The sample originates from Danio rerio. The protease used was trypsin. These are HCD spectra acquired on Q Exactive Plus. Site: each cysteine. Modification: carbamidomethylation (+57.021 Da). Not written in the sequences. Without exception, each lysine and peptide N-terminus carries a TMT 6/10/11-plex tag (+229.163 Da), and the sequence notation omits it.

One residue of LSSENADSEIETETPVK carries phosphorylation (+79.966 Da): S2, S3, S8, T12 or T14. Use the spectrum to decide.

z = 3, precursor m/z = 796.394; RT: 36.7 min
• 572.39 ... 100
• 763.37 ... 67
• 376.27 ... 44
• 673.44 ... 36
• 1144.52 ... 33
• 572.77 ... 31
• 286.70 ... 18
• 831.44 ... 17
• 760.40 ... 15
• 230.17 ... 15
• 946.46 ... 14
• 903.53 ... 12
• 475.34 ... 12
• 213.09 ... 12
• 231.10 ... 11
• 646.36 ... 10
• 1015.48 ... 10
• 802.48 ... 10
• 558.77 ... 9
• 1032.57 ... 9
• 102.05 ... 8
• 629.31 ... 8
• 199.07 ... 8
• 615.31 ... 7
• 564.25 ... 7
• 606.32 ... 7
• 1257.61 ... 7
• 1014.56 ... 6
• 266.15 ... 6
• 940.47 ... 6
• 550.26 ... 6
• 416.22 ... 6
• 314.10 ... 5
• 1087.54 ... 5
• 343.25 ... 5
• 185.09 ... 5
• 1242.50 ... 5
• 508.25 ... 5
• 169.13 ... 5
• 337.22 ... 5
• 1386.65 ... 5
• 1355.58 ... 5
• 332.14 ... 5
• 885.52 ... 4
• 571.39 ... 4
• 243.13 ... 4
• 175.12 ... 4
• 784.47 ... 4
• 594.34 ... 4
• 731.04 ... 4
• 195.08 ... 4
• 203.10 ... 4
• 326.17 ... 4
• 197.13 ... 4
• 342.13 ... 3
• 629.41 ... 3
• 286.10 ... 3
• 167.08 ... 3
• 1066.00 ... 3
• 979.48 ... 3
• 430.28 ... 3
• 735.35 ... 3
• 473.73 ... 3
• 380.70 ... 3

The site is S8, and the peptide is written LSSENADS(+79.97)EIETETPVK. y6 at 903.53, y7 at 1032.57 and b9 at 1242.50 can be explained by S8 but not by T12. The evidence from b4 at 646.36, b5 at 760.40 and b7 at 946.46 fits S8 and not S3. A fit to b4 at 646.36, b5 at 760.40 and b7 at 946.46 is obtained with S8 and not with S2.

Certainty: firm, 99%
Peak assignments: 102.05 -> imm. E | 169.13 -> internal-PV-CO | 197.13 -> internal-PV | 203.10 -> internal-ET-CO | 213.09 -> internal-ET-H2O | 230.17 -> intact tag | 231.10 -> internal-ET | 243.13 -> internal-EI | 286.70 -> y3++ | 332.14 -> internal-TET | 337.22 -> y4++ | 343.25 -> b1 | 376.27 -> y1 | 430.28 -> b2 | 475.34 -> y2 | 572.39 -> y3 | 646.36 -> b4 | 673.44 -> y4 | 760.40 -> b5 | 784.47 -> y5-H2O | 802.48 -> y5 | 831.44 -> b6 | 885.52 -> y6-H2O | 903.53 -> y6 | 946.46 -> b7 | 1014.56 -> y7-H2O | 1015.48 -> b8-H3PO4 | 1032.57 -> y7 | 1144.52 -> b9-H3PO4 | 1242.50 -> b9 | 1257.61 -> b10-H3PO4 | 1355.58 -> b10 | 1386.65 -> b11-H3PO4